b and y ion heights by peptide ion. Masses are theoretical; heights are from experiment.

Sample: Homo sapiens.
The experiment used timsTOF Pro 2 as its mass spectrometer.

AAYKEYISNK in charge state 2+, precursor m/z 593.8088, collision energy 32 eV
BEGIN PEAKS
• 348.188 (0.91) (y3)
• 461.272 (0.06) (y4)
• 563.282 (1.00) (b5)
• 624.335 (0.89) (y5)
• 726.346 (0.93) (b6)
• 753.378 (0.93) (y6)
• 881.473 (0.38) (y7)
• 926.462 (0.40) (b8)
• 1044.536 (0.68) (y8)
END PEAKS

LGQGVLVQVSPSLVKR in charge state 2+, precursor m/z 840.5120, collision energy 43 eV
BEGIN PEAKS
• 455.261 (0.33) (b5)
• 568.345 (0.49) (b6)
• 667.414 (0.67) (b7)
• 699.451 (1.00) (y6)
• 786.483 (0.47) (y7)
• 795.472 (0.49) (b8)
• 885.552 (0.67) (y8)
• 894.541 (0.17) (b9)
• 981.573 (0.51) (b10)
• 1013.610 (0.44) (y9)
• 1112.679 (0.43) (y10)
• 1225.763 (0.22) (y11)
• 1381.853 (0.51) (y13)
END PEAKS

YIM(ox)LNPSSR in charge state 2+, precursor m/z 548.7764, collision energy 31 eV
BEGIN PEAKS
• 277.155 (0.60) (b2)
• 349.183 (0.74) (y3)
• 424.190 (0.73) (b3)
• 446.236 (1.00) (y4)
• 560.279 (0.72) (y5)
• 651.317 (0.68) (b5)
• 673.363 (0.57) (y6)
• 820.398 (0.68) (y7)
• 933.482 (0.32) (y8)
END PEAKS

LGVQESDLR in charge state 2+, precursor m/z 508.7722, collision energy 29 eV
BEGIN PEAKS
• 288.203 (0.89) (y2)
• 398.240 (0.87) (b4)
• 403.230 (0.37) (y3)
• 490.262 (0.48) (y4)
• 527.282 (0.49) (b5)
• 619.305 (1.00) (y5)
• 729.341 (0.24) (b7)
• 747.363 (0.77) (y6)
• 842.425 (0.36) (b8)
• 846.432 (0.62) (y7)
• 903.453 (0.86) (y8)
END PEAKS

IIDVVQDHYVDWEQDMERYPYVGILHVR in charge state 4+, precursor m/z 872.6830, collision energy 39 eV
BEGIN PEAKS
• 342.202 (0.34) (b3)
• 347.722 (0.73) (y6^2)
• 397.256 (0.93) (y7^2)
• 441.271 (0.35) (b4)
• 524.330 (0.51) (y4)
• 527.314 (0.26) (y9^2)
• 637.414 (0.26) (y5)
• 686.896 (0.79) (y11^2)
• 694.436 (0.38) (y6)
• 783.425 (0.44) (b7)
• 793.504 (0.63) (y7)
• 874.451 (0.31) (y14^2)
• 938.480 (0.23) (y15^2)
• 956.568 (1.00) (y8)
• 1003.002 (0.28) (y16^2)
• 1153.555 (0.53) (y18^2)
• 1297.642 (0.67) (b11)
• 1348.110 (0.38) (b21^2)
• 1539.239 (0.16) (b25^2)
END PEAKS

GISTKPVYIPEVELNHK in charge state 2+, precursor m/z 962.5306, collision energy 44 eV
BEGIN PEAKS
• 487.287 (0.29) (b5)
• 511.299 (0.19) (y4)
• 683.409 (1.00) (b7)
• 959.556 (0.23) (b9)
• 965.505 (0.39) (y8)
• 1078.589 (0.77) (y9)
• 1437.774 (0.22) (y12)
• 1526.846 (0.20) (b14)
END PEAKS

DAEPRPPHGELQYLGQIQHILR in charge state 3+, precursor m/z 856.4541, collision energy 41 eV
BEGIN PEAKS
• 401.287 (0.40) (y3)
• 543.752 (0.70) (b10^2)
• 600.294 (0.49) (b11^2)
• 664.323 (0.60) (b12^2)
• 830.908 (1.00) (b15^2)
• 834.465 (0.84) (y14^2)
• 1077.653 (0.39) (y9)
• 1327.639 (0.44) (b12)
• 1368.775 (0.60) (y11)
END PEAKS